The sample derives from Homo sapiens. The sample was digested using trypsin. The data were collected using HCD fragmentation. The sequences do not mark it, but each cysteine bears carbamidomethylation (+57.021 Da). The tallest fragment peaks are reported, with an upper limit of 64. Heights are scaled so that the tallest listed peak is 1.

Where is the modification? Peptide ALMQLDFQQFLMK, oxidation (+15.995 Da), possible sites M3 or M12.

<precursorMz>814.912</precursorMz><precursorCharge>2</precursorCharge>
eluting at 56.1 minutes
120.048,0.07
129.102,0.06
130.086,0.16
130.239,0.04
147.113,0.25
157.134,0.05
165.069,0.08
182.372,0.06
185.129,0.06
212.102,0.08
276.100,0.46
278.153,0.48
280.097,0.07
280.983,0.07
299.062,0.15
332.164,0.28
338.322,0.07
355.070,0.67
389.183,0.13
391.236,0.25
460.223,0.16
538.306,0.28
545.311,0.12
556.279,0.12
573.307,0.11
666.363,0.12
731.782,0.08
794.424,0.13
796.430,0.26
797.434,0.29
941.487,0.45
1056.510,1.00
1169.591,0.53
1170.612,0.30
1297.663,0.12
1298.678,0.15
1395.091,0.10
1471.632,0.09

M3 is the site: ALM[Oxidation]QLDFQQFLMK. Ion evidence (y_2 at 278.153, y_8 at 1056.510 and y_9 at 1169.591) fits M3, not M12.

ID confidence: 0.99
Peak assignments: {"y_1-H2O": 129.102, "y_1-NH3": 130.086, "y_1": 147.113, "a_2": 157.134, "b_2": 185.129, "internal M[Oxidation]Q": 276.100, "y_2": 278.153, "b_3": 332.164, "internal LM[Oxidation]Q": 389.183, "y_3": 391.236, "b_4": 460.223, "y_4": 538.306, "a_5": 545.311, "b_5-NH3": 556.279, "b_5": 573.307, "y_5": 666.363, "y_6": 794.424, "y_7": 941.487, "y_8": 1056.510, "y_9": 1169.591, "y_10": 1297.663, "y_10 M+1": 1298.678}